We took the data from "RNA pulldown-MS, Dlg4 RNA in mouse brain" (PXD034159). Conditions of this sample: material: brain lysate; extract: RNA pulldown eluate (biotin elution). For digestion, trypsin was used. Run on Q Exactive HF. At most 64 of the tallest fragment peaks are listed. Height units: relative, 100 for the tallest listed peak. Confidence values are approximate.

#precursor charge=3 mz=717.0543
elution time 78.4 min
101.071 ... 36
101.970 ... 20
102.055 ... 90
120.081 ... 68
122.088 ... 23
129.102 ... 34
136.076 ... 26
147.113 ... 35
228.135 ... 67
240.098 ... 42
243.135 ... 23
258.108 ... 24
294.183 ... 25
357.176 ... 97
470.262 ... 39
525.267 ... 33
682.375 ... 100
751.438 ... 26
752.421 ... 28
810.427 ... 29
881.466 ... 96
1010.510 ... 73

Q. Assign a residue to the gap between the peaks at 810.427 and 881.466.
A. The separation is 71.039, consistent with alanine (A) at residue mass 71.037.

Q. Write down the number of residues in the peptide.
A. 19 residues.

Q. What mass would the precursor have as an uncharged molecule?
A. Mass (neutral) 2148.141 Da, computed as (m/z − 1.00728) × 3.

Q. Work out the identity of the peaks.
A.
y1: 147.11
y2: 294.18
y6: 682.38
y7: 810.43
y8: 881.47
y9: 1010.51
b2: 228.14
b3: 357.18
b4: 470.26
y1-H2O: 129.10
b7-H2O: 751.44
b7-NH3: 752.42
internal EQ-H2O: 240.10
internal EI: 243.14
internal EQ: 258.11
Q immonium: 101.07
E immonium: 102.06
F immonium: 120.08

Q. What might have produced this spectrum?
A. INEILSVLEQEAQSSTLFK (99%)

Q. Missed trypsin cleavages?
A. No missed sites.

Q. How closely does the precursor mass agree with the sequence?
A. Calculation gives m/z 717.0511, hence an error of +4.5 ppm.

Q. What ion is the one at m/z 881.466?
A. m/z 881.466 corresponds to y8, i.e. the last 8 residues (AQSSTLFK), charge 1+.

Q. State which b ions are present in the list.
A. b2, b3 and b4.